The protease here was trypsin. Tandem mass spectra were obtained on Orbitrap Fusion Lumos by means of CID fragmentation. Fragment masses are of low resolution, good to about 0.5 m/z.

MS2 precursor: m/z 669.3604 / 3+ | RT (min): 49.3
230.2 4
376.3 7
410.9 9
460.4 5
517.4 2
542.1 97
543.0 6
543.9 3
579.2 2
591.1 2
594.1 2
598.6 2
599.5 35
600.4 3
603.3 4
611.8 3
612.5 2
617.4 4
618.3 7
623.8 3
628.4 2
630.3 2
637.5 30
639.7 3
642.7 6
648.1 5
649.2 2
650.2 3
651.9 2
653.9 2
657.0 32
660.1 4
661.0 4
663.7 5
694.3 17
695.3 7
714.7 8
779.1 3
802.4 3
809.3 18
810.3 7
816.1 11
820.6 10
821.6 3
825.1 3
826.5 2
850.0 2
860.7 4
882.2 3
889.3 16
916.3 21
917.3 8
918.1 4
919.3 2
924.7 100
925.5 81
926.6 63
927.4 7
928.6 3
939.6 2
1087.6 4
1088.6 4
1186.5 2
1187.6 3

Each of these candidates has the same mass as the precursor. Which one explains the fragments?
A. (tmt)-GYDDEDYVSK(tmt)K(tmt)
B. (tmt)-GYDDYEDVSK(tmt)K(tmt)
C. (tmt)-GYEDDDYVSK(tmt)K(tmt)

The answer is C.

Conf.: 99%
Fragment ions: y1 at 376.3; y3(2+) at 410.9; y4(2+) at 460.4; y5(2+) at 542.1; b3 at 579.2; y6(2+) at 599.5; b9(2+) at 637.5; y7(2+) at 657.0; b4 at 694.3; b4 iso1 at 695.3; y8(2+) at 714.7; y9(2+) at 779.1; b5 at 809.3; b5 iso1 at 810.3; b10(2+) at 816.1; y3 at 820.6; y3 iso1 at 821.6; y10(2+) at 860.7; b8 at 1186.5